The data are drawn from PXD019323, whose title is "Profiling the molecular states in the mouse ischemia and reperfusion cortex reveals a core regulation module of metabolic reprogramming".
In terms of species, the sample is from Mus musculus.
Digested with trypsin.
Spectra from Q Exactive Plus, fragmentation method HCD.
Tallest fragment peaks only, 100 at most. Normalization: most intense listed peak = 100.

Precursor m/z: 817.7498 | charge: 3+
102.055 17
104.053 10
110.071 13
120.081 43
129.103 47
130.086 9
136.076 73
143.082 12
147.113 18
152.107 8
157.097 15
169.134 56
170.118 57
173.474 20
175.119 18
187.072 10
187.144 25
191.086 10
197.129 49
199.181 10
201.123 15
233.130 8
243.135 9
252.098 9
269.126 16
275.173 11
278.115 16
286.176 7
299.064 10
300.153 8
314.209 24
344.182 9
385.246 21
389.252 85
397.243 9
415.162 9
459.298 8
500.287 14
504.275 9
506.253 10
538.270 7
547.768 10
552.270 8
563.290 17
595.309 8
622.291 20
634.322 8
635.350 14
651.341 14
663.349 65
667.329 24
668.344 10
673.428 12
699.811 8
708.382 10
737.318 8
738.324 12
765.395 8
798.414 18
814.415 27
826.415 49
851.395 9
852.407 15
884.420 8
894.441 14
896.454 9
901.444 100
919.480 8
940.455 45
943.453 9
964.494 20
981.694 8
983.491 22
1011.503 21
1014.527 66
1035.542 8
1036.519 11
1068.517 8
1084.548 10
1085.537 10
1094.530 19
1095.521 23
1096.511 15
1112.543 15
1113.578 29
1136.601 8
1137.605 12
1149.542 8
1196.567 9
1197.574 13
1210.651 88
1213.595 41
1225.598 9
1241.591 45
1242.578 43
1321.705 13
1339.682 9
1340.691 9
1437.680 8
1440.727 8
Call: RLETYYNATEPVISFYDK(hib)R [90%]
Modifications: hydroxyisobutyrylation on K18; Theoretical neutral mass: 2450.2118 Da; Error: +6.4 ppm; Matched intensity: 60%; Backbone bonds with an ion: 15 of 18; Organism: Mus musculus; Precursor neutral mass: 2450.228 Da; Residues the ladder does not order: R1-T4
Identified fragments: immonium E = 102.055, immonium F = 120.081, immonium Y = 136.076, internal PV-CO = 169.134, y1 = 175.119, internal PV = 197.129, internal IS = 201.123, internal LE = 243.135, internal YN = 278.115, internal LET = 344.182, y2 = 389.252, internal PVIS = 397.243, b4 = 500.287, y3 = 504.275, b8++ = 506.253, b9-H2O++ = 547.768, a5 = 635.350, b5 = 663.349, y4 = 667.329, a6 = 798.414, y5 = 814.415, b6 = 826.415, y6-NH3 = 884.420, y6 = 901.444, b7 = 940.455, b8 = 1011.503, y7 = 1014.527, a9 = 1084.548, b9-H2O = 1094.530, b9-NH3 = 1095.521, b9 = 1112.543, y8 = 1113.578, y9 = 1210.651, a10 = 1213.595, b10 = 1241.591, y10-H2O = 1321.705, y10 = 1339.682, y10 isotope = 1340.691, b12 = 1437.680, y11 = 1440.727